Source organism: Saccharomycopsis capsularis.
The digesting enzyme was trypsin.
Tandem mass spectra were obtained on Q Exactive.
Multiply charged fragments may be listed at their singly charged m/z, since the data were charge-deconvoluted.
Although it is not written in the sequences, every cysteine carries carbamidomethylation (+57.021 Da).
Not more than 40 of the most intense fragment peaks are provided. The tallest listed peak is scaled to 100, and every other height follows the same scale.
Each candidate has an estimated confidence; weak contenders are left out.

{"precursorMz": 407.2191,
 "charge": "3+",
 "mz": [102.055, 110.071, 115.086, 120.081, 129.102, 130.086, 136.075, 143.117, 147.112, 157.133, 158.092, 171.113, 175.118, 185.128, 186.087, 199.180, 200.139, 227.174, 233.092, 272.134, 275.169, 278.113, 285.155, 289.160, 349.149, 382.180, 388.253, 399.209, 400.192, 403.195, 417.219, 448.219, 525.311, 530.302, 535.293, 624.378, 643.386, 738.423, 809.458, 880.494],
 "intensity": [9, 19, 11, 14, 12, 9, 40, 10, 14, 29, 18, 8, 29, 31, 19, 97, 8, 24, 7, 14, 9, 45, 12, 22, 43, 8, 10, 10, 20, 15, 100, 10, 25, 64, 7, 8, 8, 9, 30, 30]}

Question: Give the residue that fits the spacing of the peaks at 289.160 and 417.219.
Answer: That is a gap of 128.059, so it matches glutamine (Q) (residue mass 128.059).

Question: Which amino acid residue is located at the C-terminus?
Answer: That is arginine (R).

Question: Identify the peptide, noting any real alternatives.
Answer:
1. YNAVEILQNR: 0.99

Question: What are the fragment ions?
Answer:
immonium E 102.055
immonium Y 136.075
AV-28 internal 143.117
y1-17 158.092
AV internal 171.113
y1 175.118
NA internal 186.087
IL-28 internal 199.180
IL internal 227.174
y2-17 272.134
b2 278.113
NAV internal 285.155
y2 289.160
b3 349.149
y3-18 399.209
y3-17 400.192
y3 417.219
b4 448.219
y4 530.302
y5 643.386

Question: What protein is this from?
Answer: Plasma membrane ATPase (DASC09_048750, A0AAV5QTI6, Saccharomycopsis crataegensis), residues 598 to 607.

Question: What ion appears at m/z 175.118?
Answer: m/z 175.118, ion y1, the last residue (R), charge 1+.